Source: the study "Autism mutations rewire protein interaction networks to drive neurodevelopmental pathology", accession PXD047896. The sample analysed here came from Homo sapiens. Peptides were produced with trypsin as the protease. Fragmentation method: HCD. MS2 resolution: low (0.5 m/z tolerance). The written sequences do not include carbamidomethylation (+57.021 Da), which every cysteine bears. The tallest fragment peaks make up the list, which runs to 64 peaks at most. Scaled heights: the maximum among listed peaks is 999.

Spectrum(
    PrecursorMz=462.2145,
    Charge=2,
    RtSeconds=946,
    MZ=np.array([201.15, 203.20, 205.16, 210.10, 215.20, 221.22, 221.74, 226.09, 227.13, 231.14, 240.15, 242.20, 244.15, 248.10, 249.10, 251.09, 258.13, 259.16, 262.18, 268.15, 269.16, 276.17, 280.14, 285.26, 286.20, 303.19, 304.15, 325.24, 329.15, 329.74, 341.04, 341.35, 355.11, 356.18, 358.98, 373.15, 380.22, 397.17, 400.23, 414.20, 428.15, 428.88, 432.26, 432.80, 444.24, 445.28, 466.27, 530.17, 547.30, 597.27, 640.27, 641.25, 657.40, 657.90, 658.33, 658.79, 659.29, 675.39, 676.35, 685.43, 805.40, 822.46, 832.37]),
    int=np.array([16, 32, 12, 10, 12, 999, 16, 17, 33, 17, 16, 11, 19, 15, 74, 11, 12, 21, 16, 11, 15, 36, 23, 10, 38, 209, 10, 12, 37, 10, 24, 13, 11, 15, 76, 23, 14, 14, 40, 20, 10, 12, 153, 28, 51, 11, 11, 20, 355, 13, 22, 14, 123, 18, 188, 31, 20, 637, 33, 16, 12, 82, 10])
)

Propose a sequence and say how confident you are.
TFQDEQR
Posterior probability: 98%
Runners-up: nothing close

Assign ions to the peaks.
221.22  a2
249.10  b2
286.20  y2-NH3
303.19  y2
329.15  y5-H2O^2+
432.26  y3
530.17  y4-NH3
547.30  y4
657.40  y5-H2O
658.33  y5-NH3
675.39  y5
676.35  y5 iso1
822.46  y6

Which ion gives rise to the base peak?
m/z 221.22 = a2; the first 2 residues (TF), charge 1+, minus CO.

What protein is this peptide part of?
Ubiquitin carboxyl-terminal hydrolase 54 (USP54, Q70EL1), residues 106 to 112.